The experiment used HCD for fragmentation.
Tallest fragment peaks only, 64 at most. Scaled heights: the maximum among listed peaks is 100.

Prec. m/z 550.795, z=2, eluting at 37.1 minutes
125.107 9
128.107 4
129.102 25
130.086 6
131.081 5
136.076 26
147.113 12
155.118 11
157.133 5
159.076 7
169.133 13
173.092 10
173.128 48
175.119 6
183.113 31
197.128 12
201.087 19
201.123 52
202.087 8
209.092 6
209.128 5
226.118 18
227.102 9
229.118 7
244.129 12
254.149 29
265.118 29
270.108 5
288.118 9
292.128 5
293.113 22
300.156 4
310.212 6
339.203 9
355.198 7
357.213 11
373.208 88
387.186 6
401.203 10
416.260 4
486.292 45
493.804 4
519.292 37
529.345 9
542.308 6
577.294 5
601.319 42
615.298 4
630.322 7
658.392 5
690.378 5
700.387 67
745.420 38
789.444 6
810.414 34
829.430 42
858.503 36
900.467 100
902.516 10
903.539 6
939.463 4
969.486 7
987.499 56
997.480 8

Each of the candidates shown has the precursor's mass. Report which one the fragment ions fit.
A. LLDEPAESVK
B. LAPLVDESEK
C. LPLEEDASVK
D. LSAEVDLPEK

Option D, LSAEVDLPEK.

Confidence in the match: firm
Marked peaks: 900.467 is y8 | 373.208 is y3 | 700.387 is y6 | 987.499 is y9 | 201.123 is b2 | 173.128 is a2 | 486.292 is y4 | 829.430 is y7 | 601.319 is y5 | 183.113 is b2-H2O | 254.149 is b3-H2O | 129.102 is y1-H2O | 201.087 is internal AE | 147.113 is y1 | 401.203 is b4 | 173.092 is internal AE-CO | 288.118 is internal SAE | 227.102 is internal PE | 355.198 is y3-H2O | 159.076 is internal SA | 969.486 is y9-H2O | 229.118 is internal EV | 387.186 is internal SAEV | 209.092 is internal PE-H2O | 130.086 is y1-NH3 | 270.108 is internal SAE-H2O | 131.081 is internal SA-CO | 615.298 is b6 | 300.156 is internal AEV